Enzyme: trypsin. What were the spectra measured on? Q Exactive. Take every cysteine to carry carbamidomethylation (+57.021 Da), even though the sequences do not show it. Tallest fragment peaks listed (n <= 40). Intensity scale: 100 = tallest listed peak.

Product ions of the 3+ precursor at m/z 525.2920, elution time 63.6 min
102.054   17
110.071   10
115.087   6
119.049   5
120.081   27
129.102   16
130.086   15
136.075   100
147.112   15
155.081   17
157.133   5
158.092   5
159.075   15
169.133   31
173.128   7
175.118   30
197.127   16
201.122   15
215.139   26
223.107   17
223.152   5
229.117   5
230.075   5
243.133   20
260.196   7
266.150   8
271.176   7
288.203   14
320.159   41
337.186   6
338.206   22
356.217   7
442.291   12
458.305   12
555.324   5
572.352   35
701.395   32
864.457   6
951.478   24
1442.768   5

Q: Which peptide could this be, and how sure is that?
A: ELLAPVSYENGILR
Match confidence: 99%

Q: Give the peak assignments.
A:
mz,ion
102.054,a1
136.075,immonium Y
158.092,y1-NH3
169.133,internal PV-CO
175.118,y1
197.127,internal PV
215.139,a2
243.133,b2
271.176,y2-NH3
288.203,y2
338.206,b3-H2O
356.217,b3
458.305,y4
555.324,y5-NH3
572.352,y5
701.395,y6
864.457,y7
951.478,y8

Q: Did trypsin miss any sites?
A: No missed sites.

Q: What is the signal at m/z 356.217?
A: m/z 356.217 is assigned as b3, that is, the first 3 residues (ELL), charge 1+.

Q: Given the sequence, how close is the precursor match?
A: Theoretical m/z 525.2910; mass error +1.9 ppm.